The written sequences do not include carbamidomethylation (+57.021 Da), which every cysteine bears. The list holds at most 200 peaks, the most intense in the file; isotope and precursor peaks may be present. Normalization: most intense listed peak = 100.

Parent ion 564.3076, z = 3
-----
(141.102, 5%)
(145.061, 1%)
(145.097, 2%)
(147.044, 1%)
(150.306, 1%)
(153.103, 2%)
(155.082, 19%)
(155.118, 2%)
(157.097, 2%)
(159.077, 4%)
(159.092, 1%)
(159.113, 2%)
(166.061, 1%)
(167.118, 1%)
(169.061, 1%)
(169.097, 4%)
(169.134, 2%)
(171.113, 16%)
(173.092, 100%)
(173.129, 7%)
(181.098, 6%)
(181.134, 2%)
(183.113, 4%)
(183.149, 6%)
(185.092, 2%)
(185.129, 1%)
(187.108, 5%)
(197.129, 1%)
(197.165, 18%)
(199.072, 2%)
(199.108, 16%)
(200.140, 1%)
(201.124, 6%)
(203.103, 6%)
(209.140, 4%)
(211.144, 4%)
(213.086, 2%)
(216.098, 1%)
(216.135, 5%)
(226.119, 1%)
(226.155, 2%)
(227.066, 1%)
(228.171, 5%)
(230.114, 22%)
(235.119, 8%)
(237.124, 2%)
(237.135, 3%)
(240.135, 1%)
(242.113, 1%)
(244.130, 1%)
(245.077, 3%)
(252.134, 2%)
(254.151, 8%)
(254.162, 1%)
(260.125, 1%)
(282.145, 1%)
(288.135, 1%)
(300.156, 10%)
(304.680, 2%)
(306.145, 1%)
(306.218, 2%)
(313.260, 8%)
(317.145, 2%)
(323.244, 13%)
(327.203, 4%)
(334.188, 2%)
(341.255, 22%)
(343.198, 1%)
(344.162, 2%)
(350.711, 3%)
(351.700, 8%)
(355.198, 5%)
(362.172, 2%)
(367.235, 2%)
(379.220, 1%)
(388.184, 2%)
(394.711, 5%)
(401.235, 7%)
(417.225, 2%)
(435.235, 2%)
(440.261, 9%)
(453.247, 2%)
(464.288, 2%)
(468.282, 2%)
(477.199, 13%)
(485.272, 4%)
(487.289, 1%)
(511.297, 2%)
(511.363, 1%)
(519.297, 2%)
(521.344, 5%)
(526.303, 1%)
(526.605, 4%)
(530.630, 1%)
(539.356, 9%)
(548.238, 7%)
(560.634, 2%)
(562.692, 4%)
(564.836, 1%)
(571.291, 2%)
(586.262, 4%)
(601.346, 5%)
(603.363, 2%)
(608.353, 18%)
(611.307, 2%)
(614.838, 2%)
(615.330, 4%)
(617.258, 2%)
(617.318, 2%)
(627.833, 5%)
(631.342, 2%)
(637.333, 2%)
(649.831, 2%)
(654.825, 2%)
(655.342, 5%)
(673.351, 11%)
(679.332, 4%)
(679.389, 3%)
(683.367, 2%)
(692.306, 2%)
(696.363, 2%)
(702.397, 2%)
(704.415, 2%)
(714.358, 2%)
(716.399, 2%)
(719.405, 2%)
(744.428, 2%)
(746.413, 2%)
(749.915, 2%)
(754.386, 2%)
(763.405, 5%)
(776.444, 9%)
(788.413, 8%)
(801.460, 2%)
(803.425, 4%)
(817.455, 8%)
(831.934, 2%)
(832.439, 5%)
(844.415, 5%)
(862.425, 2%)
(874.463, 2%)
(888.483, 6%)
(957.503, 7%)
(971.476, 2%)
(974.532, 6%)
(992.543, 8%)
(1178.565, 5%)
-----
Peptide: KVLPTYDASKVTASGPG
Confidence in the match: very strong
Elemental formula: C75H123N19O25
Theoretical neutral mass: 1689.8938 Da
Mass error: +4.3 ppm
Bonds covered: 10 of 16
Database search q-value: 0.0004
Source protein: Filamin-B (Flnb, Q80X90)
Protein's organism: Mus musculus
Observed mass: 1689.901 Da
Peak annotations:
  155.082 y(2)-18
  173.092 y(2)
  211.144 b(2)-17
  216.098 int. ASG
  228.171 b(2)
  230.114 y(3)
  242.113 int. SGP
  260.125 int. TAS
  313.260 a(3)
  317.145 y(4)
  323.244 b(3)-18
  341.255 b(3)
  343.198 b(6)-17^2
  344.162 int. PTY-18
  362.172 int. PTY
  388.184 y(5)
  477.199 int. PTYD
  511.363 a(5)
  521.344 b(5)-18
  539.356 b(5)
  548.238 int. PTYDA
  716.399 y(8)
  803.425 y(9)
  874.463 y(10)
  888.483 b(8)
  957.503 b(9)-18
  971.476 y(11)-18

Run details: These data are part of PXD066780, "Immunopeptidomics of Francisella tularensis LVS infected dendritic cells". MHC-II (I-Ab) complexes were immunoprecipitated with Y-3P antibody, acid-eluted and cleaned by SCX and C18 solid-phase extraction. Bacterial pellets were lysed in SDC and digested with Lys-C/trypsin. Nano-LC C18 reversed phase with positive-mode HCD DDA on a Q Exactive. Data were acquired on peptides that had not been treated with a protease. Analysis was carried out on Q Exactive.